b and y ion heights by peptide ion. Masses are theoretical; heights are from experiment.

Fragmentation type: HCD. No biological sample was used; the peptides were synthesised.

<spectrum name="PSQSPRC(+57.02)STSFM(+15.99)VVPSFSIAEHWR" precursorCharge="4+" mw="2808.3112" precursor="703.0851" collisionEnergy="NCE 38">
<productMz>175.1190 185.0921 313.1506 314.1535 361.1983 498.2572 523.2643 544.7431 615.3067 618.2773 627.2997 691.7950 698.3369 714.3751 811.4210 898.4530 1045.5214 1132.5535 1229.6062 1235.5474</productMz>
<relInt>879 453 203 154 270 448 110 250 152 241 138 370 524 142 309 384 124 219 999 170</relInt>
<label>"y1" "b2" "b3" "y4^2" "y2" "y3" "y8^2" "b10^2" "y10^2" "b11^2" "y4" "b12^2" "y5" "y12^2" "y6" "y7" "y8" "y9" "y10" "b11"</label>
</spectrum>

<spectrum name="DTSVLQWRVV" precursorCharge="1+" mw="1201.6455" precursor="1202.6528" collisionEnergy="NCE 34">
<productMz>217.0819 217.1547 304.1139 373.2558 403.1823 516.2664 559.3351 644.3250 687.3937 800.4777 830.4043 899.5461 986.5054 1085.5739 1087.6259</productMz>
<relInt>23 13 59 57 249 199 113 101 65 46 70 30 263 102 999</relInt>
<label>"b2" "y2" "b3" "y3" "b4" "b5" "y4" "b6" "y5" "y6" "b7" "y7" "b8" "b9" "y9"</label>
</spectrum>

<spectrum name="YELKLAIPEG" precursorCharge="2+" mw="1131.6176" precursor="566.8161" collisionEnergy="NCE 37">
<productMz>205.0819 293.1132 302.1347 359.7103 406.1973 415.2187 534.2922 647.3763 718.4134 727.4349 831.4974 840.5189</productMz>
<relInt>102 338 999 6 109 30 52 133 357 12 194 13</relInt>
<label>"y2" "b2" "y3" "b6^2" "b3" "y4" "b4" "b5" "b6" "y7" "b7" "y8"</label>
</spectrum>

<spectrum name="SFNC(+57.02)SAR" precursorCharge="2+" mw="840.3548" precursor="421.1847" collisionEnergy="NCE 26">
<productMz>175.1190 235.1077 493.2188 607.2617</productMz>
<relInt>112 178 284 999</relInt>
<label>"y1" "b2" "y4" "y5"</label>
</spectrum>

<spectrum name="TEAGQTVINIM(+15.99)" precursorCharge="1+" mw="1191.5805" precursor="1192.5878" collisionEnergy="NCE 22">
<productMz>166.0532 279.1373 393.1802 487.2147 506.2643 588.2624 605.3327 687.3308 706.3804 800.4149 891.4604 914.4578 962.4976 1027.5419</productMz>
<relInt>19 50 50 38 276 63 118 359 77 481 75 354 128 999</relInt>
<label>"y1" "y2" "y3" "b5" "y4" "b6" "y5" "b7" "y6" "b8" "y8" "b9" "y9" "b10"</label>
</spectrum>

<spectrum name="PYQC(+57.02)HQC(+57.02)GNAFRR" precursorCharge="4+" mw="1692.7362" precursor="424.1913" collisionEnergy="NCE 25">
<productMz>175.1190 261.1234 343.6394 360.6986 382.5175 389.1819 407.6687 435.8611 440.7140 478.5473 504.7433 507.2154 532.9017 573.2727 653.2880 686.2715 717.3173</productMz>
<relInt>98 55 34 41 74 29 48 88 204 48 276 32 999 144 293 33 54</relInt>
<label>"y1" "b2" "b5^2" "y6^2" "y9^3" "b3" "b6^2" "y10^3" "y7^2" "y11^3" "y8^2" "b12^3" "y12^3" "y9^2" "y10^2" "b5" "y11^2"</label>
</spectrum>

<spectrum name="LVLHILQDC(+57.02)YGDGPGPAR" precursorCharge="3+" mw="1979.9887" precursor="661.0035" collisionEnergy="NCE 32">
<productMz>175.1190 213.1598 249.1452 277.6559 343.2088 400.2303 409.2683 445.2118 463.3027 466.7818 497.2831 554.3045 576.3868 669.3315 689.4709 726.3529 817.5294 889.4163 932.5564 1049.4469 1092.5870 1164.4739</productMz>
<relInt>125 121 201 37 212 169 89 26 276 116 415 999 342 364 257 940 169 423 286 94 250 53</relInt>
<label>"y1" "b2" "y5^2" "y6^2" "y3" "y4" "b7^2" "y9^2" "b4" "b8^2" "y5" "y6" "b5" "y7" "b6" "y8" "b7" "y9" "b8" "y10" "b9" "y11"</label>
</spectrum>